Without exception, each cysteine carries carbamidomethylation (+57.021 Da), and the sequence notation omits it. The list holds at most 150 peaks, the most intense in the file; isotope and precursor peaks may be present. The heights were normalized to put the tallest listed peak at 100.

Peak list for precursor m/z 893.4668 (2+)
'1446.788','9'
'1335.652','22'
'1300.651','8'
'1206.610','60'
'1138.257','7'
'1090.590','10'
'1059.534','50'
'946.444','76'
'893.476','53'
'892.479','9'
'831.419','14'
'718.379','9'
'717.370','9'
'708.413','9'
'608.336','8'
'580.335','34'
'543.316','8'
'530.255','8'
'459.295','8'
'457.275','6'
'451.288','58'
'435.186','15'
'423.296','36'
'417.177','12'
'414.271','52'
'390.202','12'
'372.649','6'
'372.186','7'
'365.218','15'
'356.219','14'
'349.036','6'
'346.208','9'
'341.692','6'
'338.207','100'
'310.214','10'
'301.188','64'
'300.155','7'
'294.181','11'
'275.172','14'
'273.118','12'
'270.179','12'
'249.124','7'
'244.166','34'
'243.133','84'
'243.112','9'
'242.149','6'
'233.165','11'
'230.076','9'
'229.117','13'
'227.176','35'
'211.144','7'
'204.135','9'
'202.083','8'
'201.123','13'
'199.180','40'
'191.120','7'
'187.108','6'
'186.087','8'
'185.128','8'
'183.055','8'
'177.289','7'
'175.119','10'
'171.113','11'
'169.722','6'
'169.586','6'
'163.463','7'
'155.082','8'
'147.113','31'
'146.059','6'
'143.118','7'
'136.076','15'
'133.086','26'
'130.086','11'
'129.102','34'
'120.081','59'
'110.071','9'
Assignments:
147.113: y1 +K
244.166: y2 +P
301.188: y3 +G
414.271: y4 +L
543.316: y5 +E
717.370: y7 +SS
831.419: y8 +N
946.444: y9 +D
1059.534: y10 +L
1206.610: y11 +F
1335.652: y12 +E
338.207: b3 +(-17.03)-QIL
451.288: b4 +L
580.335: b5 +E
129.102: y1-H2O
130.086: y1-NH3
310.214: a3
423.296: a4
143.118: internal-LG-CO
155.082: internal-GP
171.113: internal-LG
199.180: internal-IL-CO
201.123: internal-LD-CO
202.083: internal-NS
227.176: internal-IL
229.117: internal-LD
230.076: internal-DN
243.133: internal-LE
300.155: internal-ELG
356.219: internal-LLE
390.202: internal-LEF
120.081: imm(F)
Top candidate: (-17.03)-QILLEFLDNSSELGPK
Estimated confidence: 99%
Close rivals: nothing close
Mass error: -0.3 ppm
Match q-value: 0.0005
Precursor neutral mass: 1784.919 Da
Residues whose order the peaks leave open: Q1-L3

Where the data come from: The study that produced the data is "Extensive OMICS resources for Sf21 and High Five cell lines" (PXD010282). The study's record names Spodoptera frugiperda and Trichoplusia ni. Sample details: strain: Sf21; material: cells; extract: tryptic peptides, high pH reversed-phase prefractionated; method: MaxQuant Andromeda peak list, HCD FTMS. Proteolysis: trypsin. These are deconvoluted peaks, so an ion of higher charge, the precursor included, can appear at its 1+ m/z.